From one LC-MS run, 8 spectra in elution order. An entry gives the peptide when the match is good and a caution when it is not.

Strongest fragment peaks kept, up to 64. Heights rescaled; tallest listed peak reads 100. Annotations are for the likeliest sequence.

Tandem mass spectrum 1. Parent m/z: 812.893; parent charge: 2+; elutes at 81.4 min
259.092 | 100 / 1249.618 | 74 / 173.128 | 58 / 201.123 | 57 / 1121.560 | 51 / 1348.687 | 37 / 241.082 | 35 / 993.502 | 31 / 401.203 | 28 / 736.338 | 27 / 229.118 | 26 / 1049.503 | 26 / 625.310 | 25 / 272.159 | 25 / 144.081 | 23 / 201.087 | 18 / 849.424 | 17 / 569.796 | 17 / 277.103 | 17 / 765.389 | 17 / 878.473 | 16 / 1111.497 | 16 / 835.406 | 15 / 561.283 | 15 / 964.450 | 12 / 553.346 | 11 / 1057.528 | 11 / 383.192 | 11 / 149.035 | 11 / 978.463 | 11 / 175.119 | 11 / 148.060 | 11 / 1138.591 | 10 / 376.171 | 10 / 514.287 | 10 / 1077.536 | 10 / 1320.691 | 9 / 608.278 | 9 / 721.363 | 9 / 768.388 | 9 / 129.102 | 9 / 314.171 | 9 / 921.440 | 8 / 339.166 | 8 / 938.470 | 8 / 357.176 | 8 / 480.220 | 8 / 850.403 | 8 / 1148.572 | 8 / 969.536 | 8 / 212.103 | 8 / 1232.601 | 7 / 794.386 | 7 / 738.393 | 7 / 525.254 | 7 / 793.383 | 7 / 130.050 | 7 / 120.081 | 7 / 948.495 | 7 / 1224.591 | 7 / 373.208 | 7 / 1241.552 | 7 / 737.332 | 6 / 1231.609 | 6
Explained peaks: 130.050 is y1-H2O, 148.060 is y1, 173.128 is a2, 201.087 is int. AE, 201.123 is b2, 229.118 is int. LD, 259.092 is y2-H2O, 272.159 is b3, 277.103 is y2, 314.171 is int. LAE, 357.176 is int. LDQ, 373.208 is a4, 376.171 is y3, 401.203 is b4, 514.287 is b5, 561.283 is b11 2+, 625.310 is b12 2+, 765.389 is b8, 878.473 is b9, 993.502 is b10, 1111.497 is y10, 1121.560 is b11, 1224.591 is y11, 1231.609 is b12-H2O, 1232.601 is b12-NH3, 1249.618 is b12, 1320.691 is a13, 1348.687 is b13
Proposed peptide: SLAELGGHLDQQVEE (0.99)
Chemical formula: C68H109N19O27 | Calculated mass: 1623.7740 Da | Protein: Apolipoprotein A-IV (APOA4, P06727) | Measured neutral mass: 1623.771 Da

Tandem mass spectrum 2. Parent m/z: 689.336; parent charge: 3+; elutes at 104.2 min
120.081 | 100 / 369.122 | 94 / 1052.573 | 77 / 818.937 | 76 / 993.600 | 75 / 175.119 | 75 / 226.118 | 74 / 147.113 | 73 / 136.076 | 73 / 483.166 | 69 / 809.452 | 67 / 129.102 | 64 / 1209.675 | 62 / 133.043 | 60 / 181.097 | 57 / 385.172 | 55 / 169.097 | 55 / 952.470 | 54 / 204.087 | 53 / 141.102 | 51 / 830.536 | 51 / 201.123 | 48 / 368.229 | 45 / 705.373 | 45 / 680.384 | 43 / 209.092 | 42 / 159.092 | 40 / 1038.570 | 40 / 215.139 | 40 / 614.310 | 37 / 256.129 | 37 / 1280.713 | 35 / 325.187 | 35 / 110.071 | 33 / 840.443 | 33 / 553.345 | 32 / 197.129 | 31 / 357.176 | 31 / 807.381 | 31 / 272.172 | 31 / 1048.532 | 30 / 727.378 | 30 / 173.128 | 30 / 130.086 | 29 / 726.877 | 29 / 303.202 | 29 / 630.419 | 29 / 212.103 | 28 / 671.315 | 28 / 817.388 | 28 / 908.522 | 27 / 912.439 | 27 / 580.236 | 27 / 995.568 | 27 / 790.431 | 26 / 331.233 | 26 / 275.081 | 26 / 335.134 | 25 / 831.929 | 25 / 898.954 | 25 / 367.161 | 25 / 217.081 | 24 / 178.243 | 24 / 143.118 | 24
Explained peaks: no assignments
Proposed peptide: unknown
Measured neutral mass: 2064.986 Da

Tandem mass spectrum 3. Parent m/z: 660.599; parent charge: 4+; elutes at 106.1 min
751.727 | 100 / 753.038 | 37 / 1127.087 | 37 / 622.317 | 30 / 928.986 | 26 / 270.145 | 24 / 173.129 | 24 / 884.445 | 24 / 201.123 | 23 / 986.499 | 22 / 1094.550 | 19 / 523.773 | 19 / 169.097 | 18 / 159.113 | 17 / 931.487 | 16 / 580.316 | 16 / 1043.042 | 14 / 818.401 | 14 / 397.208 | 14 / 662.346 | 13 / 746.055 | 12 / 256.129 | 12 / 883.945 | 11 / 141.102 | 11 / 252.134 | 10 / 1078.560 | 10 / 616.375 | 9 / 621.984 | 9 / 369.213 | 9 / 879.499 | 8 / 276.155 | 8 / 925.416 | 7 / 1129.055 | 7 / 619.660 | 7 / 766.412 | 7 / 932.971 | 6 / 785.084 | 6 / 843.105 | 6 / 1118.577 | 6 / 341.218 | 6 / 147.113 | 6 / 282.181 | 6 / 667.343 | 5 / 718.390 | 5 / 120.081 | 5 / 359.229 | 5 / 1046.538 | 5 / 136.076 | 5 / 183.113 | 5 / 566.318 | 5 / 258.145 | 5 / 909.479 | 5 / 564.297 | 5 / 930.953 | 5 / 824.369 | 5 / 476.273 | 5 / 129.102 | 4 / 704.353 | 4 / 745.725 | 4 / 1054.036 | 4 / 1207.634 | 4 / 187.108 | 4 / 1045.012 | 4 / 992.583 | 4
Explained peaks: 129.102 is y1-H2O, 136.076 is Imm-Y, 141.102 is int. PA-CO, 147.113 is y1, 159.113 is int. SV-CO, 169.097 is int. PA, 173.129 is a2, 183.113 is b2-H2O, 187.108 is int. SV, 201.123 is b2, 258.145 is y2-H2O, 270.145 is b3-H2O, 276.155 is y2, 282.181 is int. PAI, 369.213 is b4-H2O, 397.208 is int. PAIN(+0.98), 476.273 is y4, 619.660 is y15 3+, 704.353 is y6, 751.727 is y19 3+, 818.401 is y7, 928.986 is y15 2+, 931.487 is y8, 986.499 is y16 2+, 1043.042 is y17 2+, 1078.560 is y18 2+, 1094.550 is y9, 1118.577 is y19-NH3 2+, 1127.087 is y19 2+, 1207.634 is y10
Proposed peptide: ISSVPAIN(+0.98)NRLEHLYLNNNSIEK (0.95) / ISSVPAINN(+0.98)RLEHLYLNNNSIEK (0.05)
Positional isomers that this scan does not fully resolve.
Chemical formula: C115H187N33O38 | Calculated mass: 2638.3715 Da | Protein: Prolargin (PRELP, P51888) | Measured neutral mass: 2638.367 Da

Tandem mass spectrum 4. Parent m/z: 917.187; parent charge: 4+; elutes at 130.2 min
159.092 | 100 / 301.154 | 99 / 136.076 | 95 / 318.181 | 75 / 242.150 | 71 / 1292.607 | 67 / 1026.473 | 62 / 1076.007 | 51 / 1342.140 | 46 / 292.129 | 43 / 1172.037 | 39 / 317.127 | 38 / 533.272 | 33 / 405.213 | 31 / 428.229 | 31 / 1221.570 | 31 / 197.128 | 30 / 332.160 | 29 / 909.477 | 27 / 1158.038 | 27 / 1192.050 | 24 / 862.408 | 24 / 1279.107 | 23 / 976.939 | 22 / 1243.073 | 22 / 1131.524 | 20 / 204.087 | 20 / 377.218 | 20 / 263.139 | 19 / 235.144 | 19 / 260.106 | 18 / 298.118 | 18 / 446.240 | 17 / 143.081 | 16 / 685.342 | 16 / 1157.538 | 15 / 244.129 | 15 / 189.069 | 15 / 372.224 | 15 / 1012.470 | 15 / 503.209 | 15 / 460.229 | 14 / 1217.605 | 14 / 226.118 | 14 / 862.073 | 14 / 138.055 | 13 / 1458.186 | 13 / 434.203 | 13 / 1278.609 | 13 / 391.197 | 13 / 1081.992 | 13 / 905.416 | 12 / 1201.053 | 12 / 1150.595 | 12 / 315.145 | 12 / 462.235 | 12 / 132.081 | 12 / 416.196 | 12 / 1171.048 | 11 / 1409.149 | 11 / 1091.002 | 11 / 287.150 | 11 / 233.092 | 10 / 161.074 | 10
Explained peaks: 136.076 is Imm-Y, 143.081 is b2, 159.092 is Imm-W, 226.118 is int. SGV-H2O, 242.150 is b3, 244.129 is int. SGV, 317.127 is int. GMQ, 318.181 is y2, 377.218 is a4, 391.197 is int. VYQ, 405.213 is b4, 416.196 is int. VGMQ, 428.229 is y3-H2O, 446.240 is y3, 460.229 is int. PQPH, 462.235 is int. AVYQ, 503.209 is int. GMQW, 533.272 is b5, 685.342 is int. PQPHPQ, 862.073 is b24 3+, 862.408 is b24 3+ iso1, 1171.048 is b21 2+, 1217.605 is b11, 1243.073 is b23 2+, 1292.607 is b24 2+, 1342.140 is b25 2+, 1458.186 is b27-H2O 2+
Proposed peptide: AAVYQPQPHPQPPPYGHC(+57.02)VTDSGVVYSVGMQWL (0.90)
Chemical formula: C167H241N43O47S2 | Calculated mass: 3664.7231 Da | Protein: Fibronectin (FN1, P02751) | Measured neutral mass: 3664.719 Da

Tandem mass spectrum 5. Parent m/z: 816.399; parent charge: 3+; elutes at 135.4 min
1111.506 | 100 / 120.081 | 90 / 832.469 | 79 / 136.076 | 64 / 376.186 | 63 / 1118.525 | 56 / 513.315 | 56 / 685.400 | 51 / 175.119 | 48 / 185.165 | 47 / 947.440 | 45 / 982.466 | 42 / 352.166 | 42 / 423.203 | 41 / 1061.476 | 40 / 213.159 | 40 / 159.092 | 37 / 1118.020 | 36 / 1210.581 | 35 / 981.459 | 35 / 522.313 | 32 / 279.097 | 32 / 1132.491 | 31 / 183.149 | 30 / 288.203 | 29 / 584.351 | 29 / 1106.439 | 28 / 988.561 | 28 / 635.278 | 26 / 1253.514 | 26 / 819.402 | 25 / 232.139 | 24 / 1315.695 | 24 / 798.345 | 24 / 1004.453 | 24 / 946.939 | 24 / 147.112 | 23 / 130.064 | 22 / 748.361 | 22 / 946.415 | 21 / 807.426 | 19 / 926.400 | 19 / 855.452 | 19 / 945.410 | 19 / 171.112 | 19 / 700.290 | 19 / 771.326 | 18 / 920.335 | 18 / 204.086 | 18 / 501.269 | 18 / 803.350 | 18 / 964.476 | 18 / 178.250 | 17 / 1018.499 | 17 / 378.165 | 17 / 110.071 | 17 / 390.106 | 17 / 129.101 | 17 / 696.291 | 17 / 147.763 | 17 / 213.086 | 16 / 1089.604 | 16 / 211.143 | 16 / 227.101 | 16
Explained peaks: 120.081 is Imm-F, 136.076 is Imm-Y, 175.119 is y1, 185.165 is a2, 213.159 is b2, 232.139 is y2, 513.315 is y5, 584.351 is y6, 685.400 is y7, 832.469 is y8, 946.939 is y18 2+, 947.440 is y18 2+ iso1, 988.561 is y10, 1004.453 is y19 2+, 1061.476 is y20 2+, 1089.604 is y11, 1118.020 is y21 2+, 1118.525 is y21 2+ iso1, 1132.491 is b10, 1315.695 is y13
Proposed peptide: VLLNDGGYYDPETGVFTAPLAGR plus a sodium ion in place of a proton (+21.982 Da), site not determined (0.90)
Protein: EMILIN-1 (EMILIN1, Q9Y6C2) | Measured neutral mass: 2446.175 Da

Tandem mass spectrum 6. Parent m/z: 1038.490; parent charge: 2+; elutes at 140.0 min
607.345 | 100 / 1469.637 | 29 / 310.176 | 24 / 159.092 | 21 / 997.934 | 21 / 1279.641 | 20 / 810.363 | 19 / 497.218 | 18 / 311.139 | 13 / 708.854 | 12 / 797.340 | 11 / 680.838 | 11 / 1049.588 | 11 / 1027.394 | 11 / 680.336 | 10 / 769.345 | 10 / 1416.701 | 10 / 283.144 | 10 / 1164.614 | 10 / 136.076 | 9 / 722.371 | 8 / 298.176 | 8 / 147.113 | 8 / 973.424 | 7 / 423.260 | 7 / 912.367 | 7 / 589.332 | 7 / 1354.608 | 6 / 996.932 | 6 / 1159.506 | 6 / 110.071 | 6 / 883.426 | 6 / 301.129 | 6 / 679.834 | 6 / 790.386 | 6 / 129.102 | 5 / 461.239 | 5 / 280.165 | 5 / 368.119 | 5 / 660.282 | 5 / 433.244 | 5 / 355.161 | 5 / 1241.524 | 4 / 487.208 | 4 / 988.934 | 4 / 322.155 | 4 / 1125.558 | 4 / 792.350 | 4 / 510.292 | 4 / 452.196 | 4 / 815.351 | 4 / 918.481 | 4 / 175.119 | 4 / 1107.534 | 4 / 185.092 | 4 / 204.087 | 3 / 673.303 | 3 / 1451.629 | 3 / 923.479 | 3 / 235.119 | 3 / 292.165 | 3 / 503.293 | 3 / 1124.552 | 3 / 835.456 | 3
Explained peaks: 110.071 is Imm-H, 129.102 is y1-H2O, 136.076 is Imm-Y, 147.113 is y1, 159.092 is Imm-W, 185.092 is int. PS, 280.165 is int. PSL-H2O, 283.144 is a2, 292.165 is y2-H2O, 298.176 is int. PSL, 301.129 is int. YH, 310.176 is y2, 311.139 is b2, 368.119 is int. HN(+0.98)D, 423.260 is y3, 461.239 is int. PSLY, 487.208 is int. WYH, 497.218 is b3, 510.292 is y4, 589.332 is y5-H2O, 607.345 is y5, 660.282 is b4, 708.854 is y12 2+, 722.371 is y6, 769.345 is a5, 790.386 is y13 2+, 797.340 is b5, 835.456 is y7, 883.426 is y14 2+, 912.367 is b6, 1027.394 is b7, 1049.588 is y9, 1164.614 is y10, 1241.524 is b9, 1279.641 is y11, 1354.608 is b10, 1416.701 is y12, 1451.629 is b11-H2O, 1469.637 is b11
Proposed peptide: YFWYHN(+0.98)DTLLDPSLYK (0.99)
Chemical formula: C101H134N20O28 | Calculated mass: 2074.9676 Da | Protein: Cartilage intermediate layer protein 1 (CILP, O75339) | Measured neutral mass: 2074.965 Da

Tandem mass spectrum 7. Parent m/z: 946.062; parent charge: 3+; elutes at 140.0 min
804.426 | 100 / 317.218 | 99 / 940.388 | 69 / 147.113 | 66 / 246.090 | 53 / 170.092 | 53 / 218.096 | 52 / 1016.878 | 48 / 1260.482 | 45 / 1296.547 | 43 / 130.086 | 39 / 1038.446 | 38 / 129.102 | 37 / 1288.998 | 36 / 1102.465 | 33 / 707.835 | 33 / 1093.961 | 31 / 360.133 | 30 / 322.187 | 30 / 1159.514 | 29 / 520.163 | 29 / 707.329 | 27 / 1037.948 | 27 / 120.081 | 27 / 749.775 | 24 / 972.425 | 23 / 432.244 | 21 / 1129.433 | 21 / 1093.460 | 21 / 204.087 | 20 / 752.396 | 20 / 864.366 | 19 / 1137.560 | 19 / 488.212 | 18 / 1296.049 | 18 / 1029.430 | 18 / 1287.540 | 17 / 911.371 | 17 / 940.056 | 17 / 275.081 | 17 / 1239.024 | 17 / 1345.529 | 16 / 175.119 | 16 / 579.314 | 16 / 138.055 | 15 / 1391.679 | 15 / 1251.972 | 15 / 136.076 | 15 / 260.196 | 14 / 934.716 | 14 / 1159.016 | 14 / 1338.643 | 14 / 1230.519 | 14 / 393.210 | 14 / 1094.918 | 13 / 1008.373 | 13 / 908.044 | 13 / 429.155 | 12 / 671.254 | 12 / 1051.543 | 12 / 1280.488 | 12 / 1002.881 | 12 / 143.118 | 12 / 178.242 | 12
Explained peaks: 120.081 is Imm-F, 129.102 is y1-H2O, 130.086 is y1-NH3, 147.113 is y1, 218.096 is a2, 246.090 is b2, 260.196 is y2, 275.081 is int. NC(+57.02), 317.218 is y3, 360.133 is b3, 432.244 is y4, 488.212 is int. PGAFD, 520.163 is b4, 579.314 is y5, 804.426 is y8, 864.366 is y24 3+, 908.044 is y25 3+, 940.056 is precursor-H2O 3+, 940.388 is precursor-NH3 3+, 972.425 is y19 2+, 1029.430 is y20-NH3 2+, 1037.948 is y20 2+, 1038.446 is y20 2+ iso1, 1093.460 is y21-H2O 2+, 1093.961 is y21-NH3 2+, 1102.465 is y21 2+, 1137.560 is y11, 1159.016 is y22 2+, 1159.514 is y22 2+ iso1, 1230.519 is y23-NH3 2+, 1239.024 is y23 2+, 1287.540 is y24-NH3 2+, 1296.049 is y24 2+, 1296.547 is y24 2+ iso1, 1338.643 is y13
Proposed peptide: NMNC(+57.02)IEMGGNPLENSGFEPGAFDGLK with a potassium ion in place of a proton (+37.956 Da) (unlocalised) (0.90)
Protein: Biglycan (BGN, P21810) | Measured neutral mass: 2835.164 Da

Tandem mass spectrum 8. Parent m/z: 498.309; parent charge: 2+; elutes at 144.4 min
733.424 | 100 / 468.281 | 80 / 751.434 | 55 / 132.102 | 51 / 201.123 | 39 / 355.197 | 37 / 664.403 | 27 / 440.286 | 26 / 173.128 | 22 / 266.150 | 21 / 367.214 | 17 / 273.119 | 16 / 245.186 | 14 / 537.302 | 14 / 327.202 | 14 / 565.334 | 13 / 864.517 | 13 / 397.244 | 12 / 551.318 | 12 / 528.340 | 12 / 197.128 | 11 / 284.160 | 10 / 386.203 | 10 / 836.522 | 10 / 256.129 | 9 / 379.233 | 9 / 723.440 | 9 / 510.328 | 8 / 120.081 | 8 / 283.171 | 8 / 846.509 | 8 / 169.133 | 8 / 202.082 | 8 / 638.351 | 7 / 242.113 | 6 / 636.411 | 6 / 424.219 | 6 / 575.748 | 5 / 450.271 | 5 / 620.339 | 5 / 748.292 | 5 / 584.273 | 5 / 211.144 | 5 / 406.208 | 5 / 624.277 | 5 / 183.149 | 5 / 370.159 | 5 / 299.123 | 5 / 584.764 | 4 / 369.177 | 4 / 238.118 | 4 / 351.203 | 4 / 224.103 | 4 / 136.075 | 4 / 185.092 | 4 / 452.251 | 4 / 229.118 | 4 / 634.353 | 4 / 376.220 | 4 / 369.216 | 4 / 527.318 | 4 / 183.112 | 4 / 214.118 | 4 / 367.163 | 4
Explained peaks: 132.102 is y1, 169.133 is int. PV-CO, 173.128 is int. SL-CO, 183.112 is int. SL-H2O, 183.149 is a2, 185.092 is int. PS, 197.128 is int. PV, 201.123 is int. SL, 211.144 is b2, 224.103 is int. PSG-H2O, 242.113 is int. PSG, 245.186 is y2, 266.150 is int. PVS-H2O, 284.160 is int. PVS, 327.202 is a4, 355.197 is b4, 397.244 is int. LPVS, 440.286 is a5, 450.271 is b5-H2O, 452.251 is int. PSGLP, 468.281 is b5, 510.328 is y5-H2O, 528.340 is y5, 551.318 is int. PSGLPV, 565.334 is b6, 636.411 is a7, 664.403 is b7, 723.440 is a8, 733.424 is b8-H2O, 751.434 is b8, 836.522 is a9, 846.509 is b9-H2O, 864.517 is b9
Proposed peptide: LPSGLPVSLL (0.95)
Chemical formula: C47H82N10O13 | Calculated mass: 994.6063 Da | Protein: Lumican (LUM, P51884) | Measured neutral mass: 994.603 Da

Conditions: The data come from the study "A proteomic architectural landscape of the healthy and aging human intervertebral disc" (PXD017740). Material from Homo sapiens was analysed. Sample conditions: material: intervertebral disc; extract: 4M guanidine hydrochloride extract, tryptic peptides; fraction: high pH reversed-phase fraction 2. Protease used: trypsin. Which instrument and fragmentation? Orbitrap Fusion Lumos and HCD.